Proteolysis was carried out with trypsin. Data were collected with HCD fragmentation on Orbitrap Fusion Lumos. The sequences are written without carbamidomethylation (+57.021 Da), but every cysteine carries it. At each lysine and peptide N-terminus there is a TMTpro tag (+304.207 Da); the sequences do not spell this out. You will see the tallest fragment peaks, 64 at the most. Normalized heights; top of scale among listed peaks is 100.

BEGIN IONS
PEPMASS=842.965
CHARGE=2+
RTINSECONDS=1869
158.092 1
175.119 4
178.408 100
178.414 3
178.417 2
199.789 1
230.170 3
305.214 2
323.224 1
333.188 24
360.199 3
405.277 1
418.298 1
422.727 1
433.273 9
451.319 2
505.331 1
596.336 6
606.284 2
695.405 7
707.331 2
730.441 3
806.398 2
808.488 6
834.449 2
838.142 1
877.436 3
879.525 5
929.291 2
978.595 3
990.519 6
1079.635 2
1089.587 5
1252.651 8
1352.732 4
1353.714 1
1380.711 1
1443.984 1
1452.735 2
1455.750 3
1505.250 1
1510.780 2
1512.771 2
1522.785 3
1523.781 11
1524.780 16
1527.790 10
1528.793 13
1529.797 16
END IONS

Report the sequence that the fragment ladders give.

A precursor at m/z 842.965 with charge 2+ means a neutral mass of 1683.915 Da.

y ions: C-terminus first, starting mass water plus a proton (19.018):
y1 175.119: +156.101 = R
y3 333.188: +158.069 = a gap that could be A + S, or G + T
y(n) 606.284: +273.096 = a gap that could be C(+57.02) + L/I, or S + W
y(n) 707.331: +101.047 = T
y(n) 806.398: +99.067 = V
y(n) 877.436: +71.038 = A
y(n) 990.519: +113.083 = L/I
y(n) 1089.587: +99.068 = V
y(n) 1252.651: +163.064 = Y
From the last y ion to the intact peptide (MH+): 432.27 = Q with the terminal +304.21

b series, read from the N-terminus, starting from a proton (1.007):
b1 433.273: +432.266 = Q with the terminal +304.21
b2 596.336: +163.063 = Y
b3 695.405: +99.069 = V
b4 808.488: +113.083 = L/I
b5 879.525: +71.037 = A
b6 978.595: +99.070 = V
b7 1079.635: +101.040 = T
b(n) 1352.732: +273.097 = a gap that could be C(+57.02) + L/I, or S + W
(MH+ - H2O) less the final b ion: 314.18 = a gap (residues unknown)

Together the steps give QYVLAVT[273.097][158.069]R, with each open stretch written as its mass. L is written for L/I.

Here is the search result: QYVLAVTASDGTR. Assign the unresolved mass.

Gap 273.097 -> ASD (273.096)
Gap 158.069 -> GT (158.069)
Peptide mass: 1683.912 Da (calculated).

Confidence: 99%
Peaks accounted for: [(158.09, "y1-NH3"), (175.12, "y1"), (305.21, "cleaved tag"), (333.19, "y3"), (405.28, "a1"), (433.27, "b1"), (596.34, "b2"), (606.28, "y6"), (695.41, "b3"), (707.33, "y7"), (806.40, "y8"), (808.49, "b4"), (834.45, "parent-NH3++"), (877.44, "y9"), (879.53, "b5"), (978.60, "b6"), (990.52, "y10"), (1079.64, "b7"), (1089.59, "y11"), (1252.65, "y12"), (1352.73, "b10")]